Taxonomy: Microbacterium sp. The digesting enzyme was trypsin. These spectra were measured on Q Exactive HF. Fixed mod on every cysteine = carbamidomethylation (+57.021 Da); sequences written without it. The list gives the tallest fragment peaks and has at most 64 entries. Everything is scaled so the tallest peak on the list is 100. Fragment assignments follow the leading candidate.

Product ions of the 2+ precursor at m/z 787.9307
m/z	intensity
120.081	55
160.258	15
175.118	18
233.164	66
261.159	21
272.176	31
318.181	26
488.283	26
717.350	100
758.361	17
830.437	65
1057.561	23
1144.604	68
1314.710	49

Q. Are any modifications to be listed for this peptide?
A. No modifications to list.

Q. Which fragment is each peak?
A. 175.118 -> y1 +R; 488.283 -> y4 +LAE; 717.350 -> y7 +GGD; 830.437 -> y8 +I; 1057.561 -> y10 +NL; 1144.604 -> y11 +S; 1314.710 -> y13 +GL; 261.159 -> b2 +FL; 318.181 -> b3 +G; 233.164 -> a2; 120.081 -> imm(F)

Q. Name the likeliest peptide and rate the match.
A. FLGLSNLIGGDLAER - 0.99

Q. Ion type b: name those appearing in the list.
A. b2 and b3.

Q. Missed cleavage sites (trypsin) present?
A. No missed sites.